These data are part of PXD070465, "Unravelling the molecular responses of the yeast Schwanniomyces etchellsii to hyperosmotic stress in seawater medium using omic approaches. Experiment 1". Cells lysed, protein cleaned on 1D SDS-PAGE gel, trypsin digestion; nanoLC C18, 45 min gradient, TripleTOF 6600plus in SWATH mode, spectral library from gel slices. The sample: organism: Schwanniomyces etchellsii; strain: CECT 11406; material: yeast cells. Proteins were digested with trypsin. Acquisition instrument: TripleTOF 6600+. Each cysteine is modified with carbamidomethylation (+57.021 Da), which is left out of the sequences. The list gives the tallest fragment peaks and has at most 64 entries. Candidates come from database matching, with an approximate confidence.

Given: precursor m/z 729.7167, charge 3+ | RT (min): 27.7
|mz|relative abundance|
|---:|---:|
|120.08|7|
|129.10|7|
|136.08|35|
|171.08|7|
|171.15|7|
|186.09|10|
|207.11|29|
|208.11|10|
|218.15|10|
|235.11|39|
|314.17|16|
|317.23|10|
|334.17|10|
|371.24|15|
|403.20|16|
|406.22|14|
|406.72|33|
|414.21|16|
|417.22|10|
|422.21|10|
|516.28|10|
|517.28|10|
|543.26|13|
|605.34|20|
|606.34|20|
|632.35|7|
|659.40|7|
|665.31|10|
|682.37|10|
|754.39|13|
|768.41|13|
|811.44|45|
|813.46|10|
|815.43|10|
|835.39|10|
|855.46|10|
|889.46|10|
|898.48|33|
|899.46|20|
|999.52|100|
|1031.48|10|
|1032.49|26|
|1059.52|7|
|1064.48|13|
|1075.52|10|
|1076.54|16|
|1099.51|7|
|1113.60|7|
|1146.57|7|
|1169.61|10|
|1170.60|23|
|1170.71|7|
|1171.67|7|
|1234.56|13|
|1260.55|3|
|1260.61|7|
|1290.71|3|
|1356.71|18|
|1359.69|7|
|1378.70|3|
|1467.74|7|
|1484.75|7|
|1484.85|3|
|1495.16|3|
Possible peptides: {"AYVSLAVQGEGITSPAYYVAK": "90%"}
Theoretical neutral mass: 2186.1259 Da | Cleavages seen: 8 of 20 | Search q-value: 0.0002
Marked peaks: 129.10: y1-H2O; 136.08: Y immonium; 207.11: a2; 218.15: y2; 235.11: b2; 334.17: b3; 403.20: b4-H2O; 406.22: y7²⁺; 516.28: b5-H2O; 605.34: b6; 811.44: y7; 815.43: b8-NH3; 898.48: y8; 999.52: y9; 1169.61: y11; 1170.60: b12-H2O; 1359.69: b14-NH3